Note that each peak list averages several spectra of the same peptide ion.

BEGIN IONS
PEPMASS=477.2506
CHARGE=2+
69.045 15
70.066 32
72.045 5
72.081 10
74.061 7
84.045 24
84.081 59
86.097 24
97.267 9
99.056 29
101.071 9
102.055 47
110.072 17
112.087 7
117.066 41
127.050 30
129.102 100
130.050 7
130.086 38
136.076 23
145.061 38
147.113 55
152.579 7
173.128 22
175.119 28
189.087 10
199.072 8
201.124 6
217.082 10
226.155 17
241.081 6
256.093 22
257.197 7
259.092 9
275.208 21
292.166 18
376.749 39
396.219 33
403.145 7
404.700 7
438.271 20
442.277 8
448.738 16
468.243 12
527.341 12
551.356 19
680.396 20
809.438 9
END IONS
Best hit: GSEELYKK [0.99]
Modified residues: none
Chemical formula: C42H68N10O15
Calculated monoisotopic mass: 952.4866 Da
Bond coverage: 7 of 7
Protein: Serine hydroxymethyltransferase (glyA, P0A825)
Protein positions: 244-251
Taxon: Escherichia coli
Peak assignments:
147.11 y1
275.21 y2
438.27 y3
551.36 y4
680.40 y5
809.44 y6
448.74 y7 2+
145.06 b2
403.15 b4
129.10 y1-H2O
130.09 y1-NH3
257.20 y2-H2O
396.22 y6-H2O 2+
127.05 b2-H2O
256.09 b3-H2O
117.07 a2
468.24 p-H2O 2+
189.09 internal-SE-CO
199.07 internal-SE-H2O
217.08 internal-SE
241.08 internal-EE-H2O
259.09 internal-EE
292.17 internal-YK
84.05 E-H2O immonium
84.08 K-NH3 immonium
86.10 L/I immonium
102.06 E immonium
136.08 Y immonium

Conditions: Biological source: Escherichia coli. Fragmentation was done with HCD.